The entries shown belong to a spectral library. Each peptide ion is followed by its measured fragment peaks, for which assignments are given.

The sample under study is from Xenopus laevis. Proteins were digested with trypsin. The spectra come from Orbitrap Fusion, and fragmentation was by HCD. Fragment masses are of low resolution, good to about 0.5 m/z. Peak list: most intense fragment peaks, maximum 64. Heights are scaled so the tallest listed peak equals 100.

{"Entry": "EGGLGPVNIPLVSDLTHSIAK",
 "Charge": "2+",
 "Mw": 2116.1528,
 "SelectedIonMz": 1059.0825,
 "peakList": [[129.15, 10, "y1-H2O+"], [136.04, 8], [169.13, 13, "b2-H2O+"], [173.03, 7], [215.12, 6], [227.12, 8], [244.07, 11, "b3+"], [254.02, 6], [311.19, 16], [368.28, 13], [396.18, 16, "b5-H2O+"], [418.27, 9, "y4+"], [424.28, 11], [425.21, 8], [453.38, 12], [464.27, 7], [481.28, 8], [511.07, 7], [539.19, 7], [555.34, 7, "y5+"], [578.03, 6], [592.25, 8, "b7-H2O+"], [595.24, 7], [610.30, 10, "b7+"], [634.42, 6], [640.83, 14, "y12++"], [689.44, 7], [706.10, 9], [707.22, 17, "b8-NH3+"], [724.21, 8, "b8+"], [769.37, 9, "y7+"], [774.34, 8], [793.34, 7], [819.36, 19, "b9-H2O+"], [820.47, 13], [837.44, 15, "b9+"], [838.45, 11], [881.68, 9], [885.05, 9], [951.49, 10], [971.37, 12, "y9+"], [1045.63, 8], [1064.55, 8], [1070.44, 8, "y10+"], [1071.45, 9], [1119.46, 7], [1134.63, 9], [1146.33, 6], [1153.71, 7], [1156.58, 8], [1198.36, 6], [1208.83, 8], [1263.66, 12, "y12-NH3+"], [1280.68, 100, "y12+"], [1281.65, 88, "y12+ isotope"], [1282.69, 28], [1291.59, 9], [1370.86, 7], [1394.84, 7], [1395.89, 7], [1413.45, 8], [1507.81, 11, "y14+"], [1508.83, 10, "y14+ isotope"], [1704.66, 9]]}
Probability correct: 0.99

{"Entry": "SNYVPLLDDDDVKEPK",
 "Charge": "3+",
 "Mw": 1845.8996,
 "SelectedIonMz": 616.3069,
 "peakList": [[129.12, 100, "y1-H2O+"], [130.04, 40], [136.10, 51, "Y immonium"], [147.16, 43, "y1+"], [175.21, 38], [183.23, 57], [202.10, 72, "b2+"], [211.14, 54], [213.11, 22], [216.17, 23], [244.10, 85, "y2+"], [258.16, 23], [320.05, 21], [357.14, 35], [365.12, 31, "b3+"], [369.02, 20], [387.23, 20], [389.07, 22], [414.23, 30], [419.17, 22], [436.36, 21], [456.64, 21], [480.12, 22], [482.81, 22], [506.61, 28], [527.34, 27], [557.23, 45], [587.03, 31], [598.22, 27], [599.19, 26], [628.27, 32], [692.12, 64, "y12++"], [693.00, 53], [729.36, 32], [730.55, 31], [741.48, 32], [743.45, 30], [779.23, 32], [788.34, 47], [819.70, 31], [824.55, 24], [834.43, 40], [843.08, 25], [875.40, 73], [876.59, 45], [902.87, 20], [933.44, 23], [934.79, 23], [945.46, 22, "y8+"], [988.47, 30], [989.63, 33], [1002.56, 19], [1039.64, 14], [1044.90, 15], [1055.45, 14], [1060.36, 17, "y9+"], [1075.72, 19], [1117.62, 9], [1122.59, 9], [1128.28, 9], [1140.60, 10], [1173.58, 36, "y10+"], [1174.63, 10, "y10+ isotope"], [1286.68, 10, "y11+"]]}
Probability correct: 0.99

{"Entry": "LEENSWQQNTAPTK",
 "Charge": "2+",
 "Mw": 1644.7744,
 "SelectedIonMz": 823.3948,
 "peakList": [[145.11, 11], [199.32, 13], [215.14, 36, "a2+"], [223.11, 11], [243.21, 23, "b2+"], [244.13, 13], [248.31, 14, "y2+"], [249.16, 11], [325.14, 15], [345.12, 25, "y3+"], [346.21, 24], [357.98, 12], [363.05, 12], [373.97, 13], [441.17, 28], [444.48, 14, "y8++"], [460.12, 15], [485.26, 14], [489.98, 13], [499.82, 22], [503.31, 15], [524.66, 24], [570.88, 15], [589.01, 17], [591.39, 14], [597.19, 15], [610.40, 24], [614.26, 21, "y6-NH3+"], [631.34, 33, "y6+"], [659.26, 33], [693.51, 18], [697.90, 21], [710.58, 22], [757.47, 54], [758.43, 32], [759.42, 100, "y7+ or b6+"], [760.33, 40], [796.45, 28], [806.32, 38], [815.00, 34], [820.10, 31], [821.35, 27], [900.15, 18], [905.29, 17], [906.11, 21], [950.05, 35], [952.15, 32], [990.19, 23], [1023.57, 15], [1034.66, 27], [1052.15, 17], [1073.60, 16, "y9+"], [1075.59, 14], [1083.32, 11], [1107.56, 17], [1119.01, 15], [1133.61, 14], [1160.46, 13, "y10+"], [1161.67, 13], [1173.24, 20], [1227.82, 9], [1256.94, 15], [1275.56, 12], [1294.74, 11]]}
Probability correct: 0.99